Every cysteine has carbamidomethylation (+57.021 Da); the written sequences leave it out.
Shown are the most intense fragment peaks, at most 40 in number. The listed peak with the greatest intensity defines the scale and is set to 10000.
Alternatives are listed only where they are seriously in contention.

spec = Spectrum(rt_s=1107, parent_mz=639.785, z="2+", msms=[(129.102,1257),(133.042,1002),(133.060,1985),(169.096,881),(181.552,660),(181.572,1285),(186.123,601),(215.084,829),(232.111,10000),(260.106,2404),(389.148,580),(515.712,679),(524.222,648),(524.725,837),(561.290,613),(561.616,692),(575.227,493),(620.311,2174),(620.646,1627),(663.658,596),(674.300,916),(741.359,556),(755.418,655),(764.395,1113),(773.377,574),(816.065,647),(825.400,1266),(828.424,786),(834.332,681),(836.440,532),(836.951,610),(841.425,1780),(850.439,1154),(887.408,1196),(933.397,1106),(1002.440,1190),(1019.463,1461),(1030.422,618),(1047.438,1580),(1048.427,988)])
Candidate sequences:
1. CVEDSKDVNVN (0.99)
Modifications: only the fixed ones | Monoisotopic mass: 1277.5558 Da | Explained intensity: 50% | Backbone bonds with an ion: 6 of 10 | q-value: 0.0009 | Protein match: Prostaglandin E synthase 3 (PTGES3, Q15185) | Position in protein: 20-30 | Termini: one end was not made by the enzyme
Ions assigned:
m/z 232.111: a2+
m/z 260.106: b2+
m/z 133.060: y1+
m/z 1047.438: b9+
m/z 1019.463: y9+
m/z 1002.440: y9-NH3+
m/z 933.397: b8+
m/z 133.042: a1+
m/z 524.725: b9++ isotope
m/z 834.332: b7+
m/z 515.712: b9-NH3++
m/z 524.222: b9++
m/z 1030.422: b9-NH3+
m/z 389.148: b3+

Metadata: Taxonomy: Homo sapiens. The enzyme used for digestion was chymotrypsin. Tandem mass spectra were obtained on Orbitrap Eclipse by means of HCD fragmentation.